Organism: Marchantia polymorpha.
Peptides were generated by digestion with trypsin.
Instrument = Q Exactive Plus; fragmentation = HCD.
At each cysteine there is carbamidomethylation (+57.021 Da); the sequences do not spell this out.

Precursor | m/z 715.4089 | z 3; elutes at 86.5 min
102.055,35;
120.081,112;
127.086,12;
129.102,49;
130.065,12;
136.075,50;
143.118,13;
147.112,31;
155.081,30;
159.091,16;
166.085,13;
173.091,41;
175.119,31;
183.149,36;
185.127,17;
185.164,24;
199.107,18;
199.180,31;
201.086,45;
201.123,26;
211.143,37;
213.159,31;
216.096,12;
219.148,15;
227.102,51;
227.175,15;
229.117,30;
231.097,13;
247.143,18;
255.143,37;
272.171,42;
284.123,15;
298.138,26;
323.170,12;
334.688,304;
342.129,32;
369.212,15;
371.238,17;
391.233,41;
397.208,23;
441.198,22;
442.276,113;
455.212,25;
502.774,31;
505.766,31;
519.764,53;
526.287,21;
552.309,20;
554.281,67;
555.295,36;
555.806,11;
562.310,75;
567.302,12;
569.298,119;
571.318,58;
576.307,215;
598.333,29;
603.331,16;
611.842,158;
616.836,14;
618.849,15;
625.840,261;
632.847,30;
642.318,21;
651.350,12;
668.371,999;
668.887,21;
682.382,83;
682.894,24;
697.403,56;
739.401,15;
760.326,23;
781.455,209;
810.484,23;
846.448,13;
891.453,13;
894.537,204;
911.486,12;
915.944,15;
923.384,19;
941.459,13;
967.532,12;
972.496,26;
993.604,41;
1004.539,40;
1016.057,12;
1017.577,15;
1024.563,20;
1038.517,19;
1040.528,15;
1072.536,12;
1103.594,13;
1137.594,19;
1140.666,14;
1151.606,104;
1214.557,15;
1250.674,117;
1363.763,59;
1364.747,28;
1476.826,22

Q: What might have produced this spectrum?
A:
  LPEDVKGPPAFVIIPEAVPR - 99%

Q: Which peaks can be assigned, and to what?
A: 102.055 = immonium E | 120.081 = immonium F | 127.086 = int. GP-CO | 155.081 = int. GP | 173.091 = int. EA-CO | 175.119 = y1 | 183.149 = a2 | 185.164 = int. VI-CO | 199.107 = int. PE-CO | 199.180 = int. II-CO | 201.086 = int. EA | 211.143 = b2 | 213.159 = int. VI | 219.148 = int. FV-CO | 227.102 = int. PE | 227.175 = int. II | 247.143 = int. FV | 255.143 = y2-NH3 | 272.171 = y2 | 298.138 = int. PEA | 323.170 = int. GPPA | 334.688 = y6^2+ | 342.129 = int. PED | 371.238 = y3 | 391.233 = y7^2+ | 397.208 = int. PEAV | 441.198 = int. PEDV | 442.276 = y4 | 455.212 = b4 | 502.774 = b10^2+ | 526.287 = a5 | 554.281 = b5 | 567.302 = b11-H2O^2+ | 571.318 = y5 | 576.307 = b11^2+ | 616.836 = b12-H2O^2+ | 625.840 = b12^2+ | 651.350 = y6-NH3 | 668.371 = y6 | 682.382 = b6 | 739.401 = b7 | 781.455 = y7 | 894.537 = y8 | 967.532 = y18^2+ | 993.604 = y9 | 1004.539 = b10 | 1016.057 = y19^2+ | 1140.666 = y10 | 1151.606 = b11 | 1250.674 = b12 | 1363.763 = b13